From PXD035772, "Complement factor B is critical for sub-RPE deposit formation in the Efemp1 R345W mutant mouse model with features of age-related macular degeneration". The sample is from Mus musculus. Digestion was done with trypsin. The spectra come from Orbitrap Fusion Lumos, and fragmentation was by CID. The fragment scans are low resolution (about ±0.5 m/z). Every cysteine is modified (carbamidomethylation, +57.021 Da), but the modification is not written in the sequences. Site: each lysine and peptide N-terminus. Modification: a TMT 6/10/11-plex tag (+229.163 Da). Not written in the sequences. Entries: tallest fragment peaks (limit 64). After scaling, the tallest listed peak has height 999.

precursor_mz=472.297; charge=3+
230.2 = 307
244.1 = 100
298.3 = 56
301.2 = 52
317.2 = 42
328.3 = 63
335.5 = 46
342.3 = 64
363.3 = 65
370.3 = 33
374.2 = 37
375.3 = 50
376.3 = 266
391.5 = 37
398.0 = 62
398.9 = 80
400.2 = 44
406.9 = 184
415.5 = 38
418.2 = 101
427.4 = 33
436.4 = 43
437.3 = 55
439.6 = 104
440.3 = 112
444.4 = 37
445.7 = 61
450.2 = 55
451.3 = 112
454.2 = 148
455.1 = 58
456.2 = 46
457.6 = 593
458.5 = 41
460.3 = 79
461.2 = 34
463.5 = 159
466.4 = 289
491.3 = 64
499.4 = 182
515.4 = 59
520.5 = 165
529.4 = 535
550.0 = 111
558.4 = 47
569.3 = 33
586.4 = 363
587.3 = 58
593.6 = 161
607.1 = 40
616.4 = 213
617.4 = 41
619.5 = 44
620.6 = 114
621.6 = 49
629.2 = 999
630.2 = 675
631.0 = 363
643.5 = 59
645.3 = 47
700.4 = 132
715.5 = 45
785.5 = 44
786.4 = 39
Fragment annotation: 586.4 = b4; 466.4 = prec-18(3+); 376.3 = y1; 616.4 = y3-17; 499.4 = y7(2+); 520.5 = b8(2+); 451.3 = y6(2+); 550.0 = y8(2+); 418.2 = b2; 587.3 = b4 M+1; 617.4 = y3-17 M+1
Sequences that fit:
#1 STPAPVTRK - 98%
Elemental formula: C57[13C]8H113N15[15N]2O17 | Theoretical neutral mass: 1413.8709 Da | Intensity explained: 22% | Bonds covered: 5 of 8 | Source protein: Ankyrin repeat domain-containing protein 33B (Ankrd33b, Q3U0L2) | Organism: Mus musculus | Precursor neutral mass: 1413.869 Da | Residues the ladder does not order: P5-R8